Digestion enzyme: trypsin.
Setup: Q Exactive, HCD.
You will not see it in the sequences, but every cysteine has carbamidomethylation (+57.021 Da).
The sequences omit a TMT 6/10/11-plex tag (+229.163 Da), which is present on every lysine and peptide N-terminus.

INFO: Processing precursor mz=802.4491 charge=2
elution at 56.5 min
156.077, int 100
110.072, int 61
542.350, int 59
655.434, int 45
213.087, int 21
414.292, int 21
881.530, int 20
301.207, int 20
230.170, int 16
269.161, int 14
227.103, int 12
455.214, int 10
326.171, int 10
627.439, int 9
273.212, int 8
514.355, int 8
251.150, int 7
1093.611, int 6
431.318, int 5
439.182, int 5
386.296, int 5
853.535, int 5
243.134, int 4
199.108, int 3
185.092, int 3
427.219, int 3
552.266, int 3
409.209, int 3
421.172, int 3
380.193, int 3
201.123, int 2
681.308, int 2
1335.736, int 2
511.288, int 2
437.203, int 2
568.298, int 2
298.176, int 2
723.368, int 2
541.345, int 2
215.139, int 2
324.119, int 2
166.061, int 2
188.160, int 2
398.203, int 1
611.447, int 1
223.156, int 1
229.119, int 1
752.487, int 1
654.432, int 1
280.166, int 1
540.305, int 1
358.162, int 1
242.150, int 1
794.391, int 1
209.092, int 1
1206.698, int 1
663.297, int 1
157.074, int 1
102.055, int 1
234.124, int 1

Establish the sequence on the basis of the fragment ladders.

The uncharged mass of the precursor at m/z 802.4491 (2+) is 1602.884 Da.

y series, read from the C-terminus, starting from water plus a proton (19.018):
y1 156.077: +137.059 = H
y2 269.161: +113.084 = L/I
y3 398.203: +129.042 = E
y4 511.288: +113.085 = L/I
y6 723.368: +212.080 = a gap that could be D + P
The last y ion falls 880.52 short of MH+, which corresponds to residues left unassigned

b series from the N-terminal end, starting value H+ (1.007):
b1 301.207: +300.200 = A with the terminal +229.16
b2 414.292: +113.085 = L/I
b3 542.350: +128.058 = Q
b4 655.434: +113.084 = L/I
b5 752.487: +97.053 = P
b6 881.530: +129.043 = E
b8 1093.611: +212.081 = a gap that could be D + P
b9 1206.698: +113.087 = L/I
b10 1335.736: +129.038 = E
Last b ion to MH+ minus water: 250.14 = a gap that could be H + L/I

That gives ALQLPE{212.081}LELH; these steps do not settle the rest. L = Leu or Ile.

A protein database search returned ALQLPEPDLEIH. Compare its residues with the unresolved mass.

212.081 = PD (calculated 212.080)
Total: 1602.882 Da calculated, 1602.884 Da from the precursor.

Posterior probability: 0.99
Annotated peaks:
| m/z | ion |
|---|---|
| 102.055 | immonium E |
| 110.072 | immonium H |
| 156.077 | y1 |
| 185.092 | PD-CO internal |
| 199.108 | PE-CO internal |
| 201.123 | DL-CO internal |
| 209.092 | PE-H2O internal |
| 213.087 | PD internal |
| 215.139 | LE-CO internal |
| 227.103 | PE internal |
| 229.119 | DL internal |
| 230.170 | cleaved tag |
| 242.150 | LQ internal |
| 243.134 | LE internal |
| 251.150 | y2-H2O |
| 269.161 | y2 |
| 273.212 | a1 |
| 301.207 | b1 |
| 326.171 | PDL internal |
| 358.162 | DLE internal |
| 380.193 | y3-H2O |
| 386.296 | a2 |
| 398.203 | y3 |
| 414.292 | b2 |
| 439.182 | PEPD internal |
| 455.214 | EPDL internal |
| 511.288 | y4 |
| 514.355 | a3 |
| 542.350 | b3 |
| 552.266 | PEPDL internal |
| 568.298 | PDLEI internal |
| 627.439 | a4 |
| 655.434 | b4 |
| 681.308 | PEPDLE internal |
| 723.368 | y6 |
| 752.487 | b5 |
| 853.535 | a6 |
| 881.530 | b6 |
| 1093.611 | b8 |
| 1206.698 | b9 |
| 1335.736 | b10 |